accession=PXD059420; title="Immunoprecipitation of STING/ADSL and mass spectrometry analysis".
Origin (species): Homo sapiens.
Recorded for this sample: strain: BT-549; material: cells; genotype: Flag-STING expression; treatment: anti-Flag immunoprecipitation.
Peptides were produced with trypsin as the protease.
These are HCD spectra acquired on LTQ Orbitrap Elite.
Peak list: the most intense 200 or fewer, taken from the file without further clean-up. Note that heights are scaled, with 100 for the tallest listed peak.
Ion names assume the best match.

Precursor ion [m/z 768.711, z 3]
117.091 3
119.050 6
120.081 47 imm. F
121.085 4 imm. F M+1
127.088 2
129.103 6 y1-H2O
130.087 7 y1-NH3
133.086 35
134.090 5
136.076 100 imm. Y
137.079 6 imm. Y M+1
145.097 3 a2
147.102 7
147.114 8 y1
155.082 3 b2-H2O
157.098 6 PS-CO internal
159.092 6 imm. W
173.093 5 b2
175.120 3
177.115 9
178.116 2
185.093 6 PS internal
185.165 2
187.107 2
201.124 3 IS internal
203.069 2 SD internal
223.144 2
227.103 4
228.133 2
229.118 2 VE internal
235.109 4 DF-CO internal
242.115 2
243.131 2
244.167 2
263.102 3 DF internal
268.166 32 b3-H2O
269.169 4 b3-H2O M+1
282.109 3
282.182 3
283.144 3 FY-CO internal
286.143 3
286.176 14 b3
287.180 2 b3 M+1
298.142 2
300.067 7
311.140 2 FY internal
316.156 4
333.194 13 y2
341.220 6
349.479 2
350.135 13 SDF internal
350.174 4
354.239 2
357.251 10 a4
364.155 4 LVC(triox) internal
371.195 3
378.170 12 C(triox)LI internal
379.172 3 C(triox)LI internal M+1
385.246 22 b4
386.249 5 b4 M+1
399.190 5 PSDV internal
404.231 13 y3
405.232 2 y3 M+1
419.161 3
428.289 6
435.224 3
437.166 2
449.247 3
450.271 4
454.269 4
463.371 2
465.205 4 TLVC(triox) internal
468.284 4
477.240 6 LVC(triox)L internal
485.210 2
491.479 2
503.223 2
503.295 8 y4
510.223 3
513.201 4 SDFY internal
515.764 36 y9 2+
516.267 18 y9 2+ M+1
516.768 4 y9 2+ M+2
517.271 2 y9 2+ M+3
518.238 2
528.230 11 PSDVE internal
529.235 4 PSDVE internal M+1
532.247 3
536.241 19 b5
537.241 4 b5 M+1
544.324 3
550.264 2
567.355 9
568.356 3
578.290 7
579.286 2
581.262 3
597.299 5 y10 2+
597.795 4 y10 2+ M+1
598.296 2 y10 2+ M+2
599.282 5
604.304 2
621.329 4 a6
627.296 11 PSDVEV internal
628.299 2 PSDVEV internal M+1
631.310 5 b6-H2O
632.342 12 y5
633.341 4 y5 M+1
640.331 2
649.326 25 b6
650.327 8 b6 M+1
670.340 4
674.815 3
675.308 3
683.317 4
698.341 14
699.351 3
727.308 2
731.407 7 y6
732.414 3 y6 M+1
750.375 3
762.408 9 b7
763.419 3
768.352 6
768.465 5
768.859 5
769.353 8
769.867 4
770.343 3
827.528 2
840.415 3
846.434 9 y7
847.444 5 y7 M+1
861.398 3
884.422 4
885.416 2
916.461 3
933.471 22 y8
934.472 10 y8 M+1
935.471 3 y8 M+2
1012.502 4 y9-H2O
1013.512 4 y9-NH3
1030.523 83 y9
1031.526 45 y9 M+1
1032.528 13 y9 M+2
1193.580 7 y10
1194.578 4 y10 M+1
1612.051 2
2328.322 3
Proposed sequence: ATLVC(triox)LISDFYPSDVEVAWK
Chance of being right: 0.90
Lower-ranked matches: none
Modifications: trioxidation on C5
Chemical formula: C105H158N22O34S
Calculated mass: 2303.1032 Da
Bonds covered: 16 of 19
Precursor neutral mass: 2303.111 Da